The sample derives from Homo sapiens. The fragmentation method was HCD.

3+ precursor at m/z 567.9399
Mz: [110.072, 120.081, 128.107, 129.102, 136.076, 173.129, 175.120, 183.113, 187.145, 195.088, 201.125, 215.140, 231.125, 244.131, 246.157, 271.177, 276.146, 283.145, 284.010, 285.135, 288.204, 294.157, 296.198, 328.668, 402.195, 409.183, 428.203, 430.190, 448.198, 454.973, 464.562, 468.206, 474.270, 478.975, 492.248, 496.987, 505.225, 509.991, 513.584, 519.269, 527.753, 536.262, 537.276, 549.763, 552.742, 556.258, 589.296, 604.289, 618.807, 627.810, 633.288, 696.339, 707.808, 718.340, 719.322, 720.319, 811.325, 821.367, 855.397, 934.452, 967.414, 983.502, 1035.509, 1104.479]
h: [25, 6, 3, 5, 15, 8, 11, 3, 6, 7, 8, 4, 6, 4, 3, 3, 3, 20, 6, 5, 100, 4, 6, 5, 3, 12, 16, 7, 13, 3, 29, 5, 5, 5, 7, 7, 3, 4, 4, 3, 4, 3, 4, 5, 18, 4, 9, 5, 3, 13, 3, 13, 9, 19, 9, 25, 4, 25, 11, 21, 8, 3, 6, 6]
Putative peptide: YFHGVN[Deamidated]KHEDADIR
Chance of being right: 0.99
PTMs: deamidation on N6
Molecular formula: C75H108N22O24
Theoretical neutral mass: 1700.7907 Da
Precursor error: +4.2 ppm
Share of listed intensity explained: 64%
Bonds covered: 12 of 13
Taxon: Homo sapiens
Observed mass: 1700.798 Da
Order taken from the database: A11-D12
Fragment ions:
m/z 110.072: imm. H
m/z 120.081: imm. F
m/z 136.076: imm. Y
m/z 175.120: y1
m/z 195.088: int(HG)
m/z 244.131: int(N[Deamidated]K)
m/z 271.177: y2-NH3
m/z 283.145: a2
m/z 285.135: int(FH)
m/z 288.204: y2
m/z 294.157: int(HGV)
m/z 409.183: int(HGVN[Deamidated])
m/z 428.203: y7^2
m/z 430.190: b3-H2O
m/z 448.198: b3
m/z 464.562: y12^3
m/z 474.270: y4
m/z 492.248: y8^2
m/z 505.225: b4
m/z 513.584: y13^3
m/z 549.763: y9^2
m/z 589.296: y5
m/z 604.289: b5
m/z 618.807: y11-H2O^2
m/z 627.810: y11^2
m/z 696.339: y12^2
m/z 707.808: b12^2
m/z 718.340: y6
m/z 719.322: b6
m/z 855.397: y7
m/z 983.502: y8